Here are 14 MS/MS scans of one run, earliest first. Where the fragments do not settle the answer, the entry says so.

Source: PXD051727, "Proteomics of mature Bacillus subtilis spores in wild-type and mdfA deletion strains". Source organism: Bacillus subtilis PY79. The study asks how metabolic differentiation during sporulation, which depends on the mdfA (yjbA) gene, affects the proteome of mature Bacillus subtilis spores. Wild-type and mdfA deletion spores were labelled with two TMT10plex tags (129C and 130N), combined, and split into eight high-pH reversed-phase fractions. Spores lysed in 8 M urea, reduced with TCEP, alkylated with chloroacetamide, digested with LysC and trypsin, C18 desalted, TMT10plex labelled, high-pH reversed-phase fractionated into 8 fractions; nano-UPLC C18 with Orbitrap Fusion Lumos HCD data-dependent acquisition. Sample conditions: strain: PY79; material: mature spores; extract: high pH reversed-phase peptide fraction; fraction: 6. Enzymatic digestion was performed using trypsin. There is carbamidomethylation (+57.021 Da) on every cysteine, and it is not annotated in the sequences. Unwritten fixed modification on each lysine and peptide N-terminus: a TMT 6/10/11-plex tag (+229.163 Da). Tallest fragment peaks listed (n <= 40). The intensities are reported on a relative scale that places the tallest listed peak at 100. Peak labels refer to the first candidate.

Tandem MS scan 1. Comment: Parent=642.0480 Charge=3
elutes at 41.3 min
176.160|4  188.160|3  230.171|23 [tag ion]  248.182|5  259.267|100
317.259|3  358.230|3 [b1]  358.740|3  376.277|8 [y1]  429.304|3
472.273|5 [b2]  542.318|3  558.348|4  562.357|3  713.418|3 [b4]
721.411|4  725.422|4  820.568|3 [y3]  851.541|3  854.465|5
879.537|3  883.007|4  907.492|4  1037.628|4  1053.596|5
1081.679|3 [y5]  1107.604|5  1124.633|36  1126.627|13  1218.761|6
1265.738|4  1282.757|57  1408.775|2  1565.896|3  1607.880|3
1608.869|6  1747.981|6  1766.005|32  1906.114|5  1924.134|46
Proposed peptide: QNLQENFSKK as its M+1 isotope
Est. probability: 90%
Modified residues: only the fixed ones | Observed mass: 1923.122 Da (M+1 peak) | Stretches of unproven order: L3-Q4, N6-F7, S8-K9

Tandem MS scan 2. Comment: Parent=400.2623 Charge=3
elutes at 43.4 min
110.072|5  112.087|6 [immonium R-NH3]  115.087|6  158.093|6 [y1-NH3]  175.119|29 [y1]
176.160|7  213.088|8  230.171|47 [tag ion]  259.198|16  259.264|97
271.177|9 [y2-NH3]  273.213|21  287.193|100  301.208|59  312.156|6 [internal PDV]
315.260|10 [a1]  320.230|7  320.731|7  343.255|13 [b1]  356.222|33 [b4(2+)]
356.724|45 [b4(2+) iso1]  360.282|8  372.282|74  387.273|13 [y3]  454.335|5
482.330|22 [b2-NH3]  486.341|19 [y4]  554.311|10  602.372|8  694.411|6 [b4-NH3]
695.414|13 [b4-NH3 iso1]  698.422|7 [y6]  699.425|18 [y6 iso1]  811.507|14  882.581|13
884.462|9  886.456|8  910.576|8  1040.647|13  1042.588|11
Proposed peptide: LRPDVVIR as its M+2 isotope
Est. probability: 99%
Modified residues: only the fixed ones | Observed mass: 1197.765 Da (M+2 peak) | Stretches of unproven order: P3-D4, V6-I7

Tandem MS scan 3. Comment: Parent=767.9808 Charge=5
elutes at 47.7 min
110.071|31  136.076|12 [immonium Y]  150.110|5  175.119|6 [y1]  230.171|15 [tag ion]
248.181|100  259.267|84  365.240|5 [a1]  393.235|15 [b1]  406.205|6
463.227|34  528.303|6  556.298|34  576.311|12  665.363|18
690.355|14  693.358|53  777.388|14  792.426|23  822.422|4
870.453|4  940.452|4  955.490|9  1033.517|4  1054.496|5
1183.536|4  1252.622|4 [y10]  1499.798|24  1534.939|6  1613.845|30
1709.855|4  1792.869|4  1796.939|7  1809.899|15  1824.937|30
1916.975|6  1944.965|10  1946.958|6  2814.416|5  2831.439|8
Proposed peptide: YFSEWTNIGWLEEPLPFDQPQDYAM[+15.9949]LRSR as its M+2 isotope
Est. probability: 35%
Observed mass: 3834.868 Da (M+2 peak)

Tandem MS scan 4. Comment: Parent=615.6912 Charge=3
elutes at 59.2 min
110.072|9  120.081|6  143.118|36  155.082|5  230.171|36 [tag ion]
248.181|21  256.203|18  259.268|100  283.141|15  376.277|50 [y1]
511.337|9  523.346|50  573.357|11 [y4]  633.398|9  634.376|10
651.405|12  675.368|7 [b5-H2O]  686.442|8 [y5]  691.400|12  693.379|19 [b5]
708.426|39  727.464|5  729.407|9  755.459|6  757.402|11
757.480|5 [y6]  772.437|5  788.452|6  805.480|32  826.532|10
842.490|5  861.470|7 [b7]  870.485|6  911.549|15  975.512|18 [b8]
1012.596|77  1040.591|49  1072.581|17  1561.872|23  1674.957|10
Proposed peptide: YVGGSPANIAIGS[-18.0106]AK
Est. probability: 85%
Modified residues: dehydration on S13 | Observed mass: 1844.052 Da | Stretches of unproven order: Y1-S5, P6-A7, G12-A14

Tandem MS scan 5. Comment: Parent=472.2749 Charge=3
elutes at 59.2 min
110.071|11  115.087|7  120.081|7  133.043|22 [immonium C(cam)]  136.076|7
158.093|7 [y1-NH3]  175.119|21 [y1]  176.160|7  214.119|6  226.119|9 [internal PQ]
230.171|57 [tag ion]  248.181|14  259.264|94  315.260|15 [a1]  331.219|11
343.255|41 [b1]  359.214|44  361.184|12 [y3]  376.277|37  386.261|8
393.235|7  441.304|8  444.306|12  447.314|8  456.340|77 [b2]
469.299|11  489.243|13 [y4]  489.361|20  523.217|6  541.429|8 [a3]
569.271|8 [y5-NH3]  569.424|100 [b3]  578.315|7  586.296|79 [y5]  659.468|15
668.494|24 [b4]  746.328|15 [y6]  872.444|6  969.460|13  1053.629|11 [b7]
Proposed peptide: IILVCPQGER as its M+1 isotope
Est. probability: 99%
Modified residues: only the fixed ones | Observed mass: 1413.803 Da (M+1 peak) | Stretches of unproven order: G8-E9

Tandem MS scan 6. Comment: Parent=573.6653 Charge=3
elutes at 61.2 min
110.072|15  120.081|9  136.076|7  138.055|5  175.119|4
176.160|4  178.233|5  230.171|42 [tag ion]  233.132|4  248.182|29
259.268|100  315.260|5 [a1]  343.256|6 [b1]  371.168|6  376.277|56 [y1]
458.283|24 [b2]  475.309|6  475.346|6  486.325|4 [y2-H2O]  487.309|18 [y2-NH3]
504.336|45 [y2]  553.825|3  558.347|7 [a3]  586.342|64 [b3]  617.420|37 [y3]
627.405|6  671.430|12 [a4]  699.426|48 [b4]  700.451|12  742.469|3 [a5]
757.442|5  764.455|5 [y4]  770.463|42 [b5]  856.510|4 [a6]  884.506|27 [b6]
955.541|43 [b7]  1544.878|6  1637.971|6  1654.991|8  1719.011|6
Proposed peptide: IN[+0.9840]QLANAM[+15.9949]LQK
Est. probability: 99%
Modified residues: deamidation on N2 and oxidation on M8 | Observed mass: 1717.974 Da | Stretches of unproven order: none

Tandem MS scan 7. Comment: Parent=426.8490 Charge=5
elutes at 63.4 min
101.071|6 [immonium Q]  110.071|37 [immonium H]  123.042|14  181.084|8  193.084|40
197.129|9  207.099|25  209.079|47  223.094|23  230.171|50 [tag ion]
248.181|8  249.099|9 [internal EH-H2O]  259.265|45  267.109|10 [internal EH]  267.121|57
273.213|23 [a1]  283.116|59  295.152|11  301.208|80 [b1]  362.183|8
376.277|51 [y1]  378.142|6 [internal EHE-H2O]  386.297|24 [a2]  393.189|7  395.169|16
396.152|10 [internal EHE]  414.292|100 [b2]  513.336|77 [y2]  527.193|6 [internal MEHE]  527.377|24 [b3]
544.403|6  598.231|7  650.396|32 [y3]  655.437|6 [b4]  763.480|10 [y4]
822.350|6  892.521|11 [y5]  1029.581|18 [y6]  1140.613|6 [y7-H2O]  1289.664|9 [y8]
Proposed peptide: ALLQLAMEHEIHHK as its M+2 isotope
Est. probability: 99%
Modified residues: only the fixed ones | Observed mass: 2129.209 Da (M+2 peak) | Stretches of unproven order: L5-A6, M7-E8

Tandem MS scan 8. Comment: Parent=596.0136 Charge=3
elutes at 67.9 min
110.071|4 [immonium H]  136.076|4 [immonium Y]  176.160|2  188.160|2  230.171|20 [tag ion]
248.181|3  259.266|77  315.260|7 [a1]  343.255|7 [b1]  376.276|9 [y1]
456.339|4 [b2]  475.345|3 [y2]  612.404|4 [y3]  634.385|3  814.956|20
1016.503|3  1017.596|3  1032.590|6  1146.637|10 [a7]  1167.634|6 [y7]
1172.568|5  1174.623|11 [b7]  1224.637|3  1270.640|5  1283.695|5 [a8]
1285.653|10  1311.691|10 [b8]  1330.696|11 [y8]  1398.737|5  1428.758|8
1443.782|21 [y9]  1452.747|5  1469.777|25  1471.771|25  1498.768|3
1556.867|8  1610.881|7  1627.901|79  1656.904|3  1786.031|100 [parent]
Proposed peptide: IIYYQLEHVK with a sodium ion in place of a proton (+21.982 Da) (unlocalised)
Est. probability: 90%
Observed mass: 1785.019 Da

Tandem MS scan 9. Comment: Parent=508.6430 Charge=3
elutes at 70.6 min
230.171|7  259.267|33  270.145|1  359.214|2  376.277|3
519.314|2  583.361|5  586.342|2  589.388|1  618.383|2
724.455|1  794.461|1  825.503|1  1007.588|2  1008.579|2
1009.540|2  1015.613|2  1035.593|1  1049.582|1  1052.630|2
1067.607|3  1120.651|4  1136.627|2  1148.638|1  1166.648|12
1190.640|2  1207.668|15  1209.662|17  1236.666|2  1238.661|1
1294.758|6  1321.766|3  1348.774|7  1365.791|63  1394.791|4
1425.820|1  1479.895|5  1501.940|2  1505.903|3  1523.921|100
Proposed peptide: unassigned
Observed mass: 1522.907 Da

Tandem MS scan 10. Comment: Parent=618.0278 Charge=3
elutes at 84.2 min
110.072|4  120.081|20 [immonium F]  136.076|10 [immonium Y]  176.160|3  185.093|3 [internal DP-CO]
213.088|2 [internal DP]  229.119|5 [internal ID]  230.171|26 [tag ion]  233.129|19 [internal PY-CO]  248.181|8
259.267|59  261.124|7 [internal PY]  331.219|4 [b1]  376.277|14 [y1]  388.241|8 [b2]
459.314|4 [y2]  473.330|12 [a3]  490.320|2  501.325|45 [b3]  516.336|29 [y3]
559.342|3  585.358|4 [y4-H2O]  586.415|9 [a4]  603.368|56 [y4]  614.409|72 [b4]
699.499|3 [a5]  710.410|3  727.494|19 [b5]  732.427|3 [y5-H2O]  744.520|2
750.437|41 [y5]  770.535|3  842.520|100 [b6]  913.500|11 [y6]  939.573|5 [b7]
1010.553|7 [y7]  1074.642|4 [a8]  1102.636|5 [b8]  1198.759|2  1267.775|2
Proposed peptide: TGLLIDPYFSGT[-18.0106]K
Est. probability: 90%
Modified residues: dehydration on T12 | Observed mass: 1851.062 Da | Stretches of unproven order: none

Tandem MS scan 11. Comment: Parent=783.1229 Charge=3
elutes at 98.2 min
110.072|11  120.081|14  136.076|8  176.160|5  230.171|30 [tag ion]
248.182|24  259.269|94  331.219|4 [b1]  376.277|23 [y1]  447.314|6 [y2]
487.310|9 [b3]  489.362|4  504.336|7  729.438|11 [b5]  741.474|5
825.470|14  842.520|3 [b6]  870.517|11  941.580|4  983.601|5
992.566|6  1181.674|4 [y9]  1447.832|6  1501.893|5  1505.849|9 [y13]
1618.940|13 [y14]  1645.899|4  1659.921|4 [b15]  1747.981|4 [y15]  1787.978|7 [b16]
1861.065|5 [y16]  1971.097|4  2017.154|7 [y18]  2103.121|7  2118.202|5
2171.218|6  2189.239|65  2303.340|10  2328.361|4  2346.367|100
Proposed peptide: TGVIEIGPGIGALTEQLAK and a sodium ion in place of a proton (+21.982 Da), position not fixed by the fragments
Est. probability: 90%
Observed mass: 2346.347 Da

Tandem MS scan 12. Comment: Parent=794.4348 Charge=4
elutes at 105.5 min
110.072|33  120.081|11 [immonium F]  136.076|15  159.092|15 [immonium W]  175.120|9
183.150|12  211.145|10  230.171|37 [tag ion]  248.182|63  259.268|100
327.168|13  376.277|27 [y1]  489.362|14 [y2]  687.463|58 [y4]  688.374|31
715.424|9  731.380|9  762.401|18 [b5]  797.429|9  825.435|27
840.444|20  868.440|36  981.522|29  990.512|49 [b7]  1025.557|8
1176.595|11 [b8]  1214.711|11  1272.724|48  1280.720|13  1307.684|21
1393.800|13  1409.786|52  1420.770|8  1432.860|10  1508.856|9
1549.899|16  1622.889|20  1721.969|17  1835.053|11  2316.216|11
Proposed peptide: FQAGELDWAGM[+15.9949]PLGQLPTESLPTLK as its M+1 isotope
Est. probability: 85%
Modified residues: oxidation on M11 | Observed mass: 3173.710 Da (M+1 peak) | Stretches of unproven order: F1-E5, L6-D7, A9-L21, P22-T23

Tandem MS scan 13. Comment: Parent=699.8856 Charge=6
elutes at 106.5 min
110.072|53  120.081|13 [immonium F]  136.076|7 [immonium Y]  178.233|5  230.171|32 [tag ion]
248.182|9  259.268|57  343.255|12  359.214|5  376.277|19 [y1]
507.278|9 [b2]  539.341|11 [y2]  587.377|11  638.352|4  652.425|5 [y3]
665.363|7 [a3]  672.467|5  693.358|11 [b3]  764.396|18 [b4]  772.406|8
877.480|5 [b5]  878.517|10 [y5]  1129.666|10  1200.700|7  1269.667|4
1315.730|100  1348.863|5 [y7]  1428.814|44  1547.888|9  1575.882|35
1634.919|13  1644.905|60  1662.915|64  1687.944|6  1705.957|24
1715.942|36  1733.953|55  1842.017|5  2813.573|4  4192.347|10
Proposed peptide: YNWALQNM[+15.9949]ISVEESKDSFLDKLPELYK as its M+1 isotope
Est. probability: 80%
Also possible: YNWALQN[+0.9840]M[+15.9949]ISVEESKDSFLDKLPELYK, probability 5%
The extra dalton could be deamidation or an isotope peak.
Observed mass: 4193.270 Da (M+1 peak)

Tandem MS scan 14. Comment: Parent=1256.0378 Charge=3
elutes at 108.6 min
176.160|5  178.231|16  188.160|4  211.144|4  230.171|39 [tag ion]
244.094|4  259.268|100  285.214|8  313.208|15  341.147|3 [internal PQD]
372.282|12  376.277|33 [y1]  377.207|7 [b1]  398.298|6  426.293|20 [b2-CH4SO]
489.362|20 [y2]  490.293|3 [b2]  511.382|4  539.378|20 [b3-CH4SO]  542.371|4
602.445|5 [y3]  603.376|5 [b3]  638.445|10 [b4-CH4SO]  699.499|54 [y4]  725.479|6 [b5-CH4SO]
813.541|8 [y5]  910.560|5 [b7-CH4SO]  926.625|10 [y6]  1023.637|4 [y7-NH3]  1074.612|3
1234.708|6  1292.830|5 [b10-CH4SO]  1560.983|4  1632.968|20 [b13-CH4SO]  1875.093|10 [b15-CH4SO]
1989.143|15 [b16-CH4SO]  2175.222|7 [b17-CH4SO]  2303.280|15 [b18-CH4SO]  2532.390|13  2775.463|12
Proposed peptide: M[+15.9949]IIVSGQLLRPQDIENWQIDQNLNPLLK as its M+3 isotope
Est. probability: 45%
Also possible: M[+15.9949]IIVSGQLLRPQDIEN[+0.9840]WQIDQNLNPLLK as its M+2 isotope, probability 15%; M[+15.9949]IIVSGQLLRPQDIENWQIDQN[+0.9840]LNPLLK as its M+2 isotope, probability 10%
The extra dalton could be deamidation or an isotope peak.
Observed mass: 3765.092 Da (M+3 peak)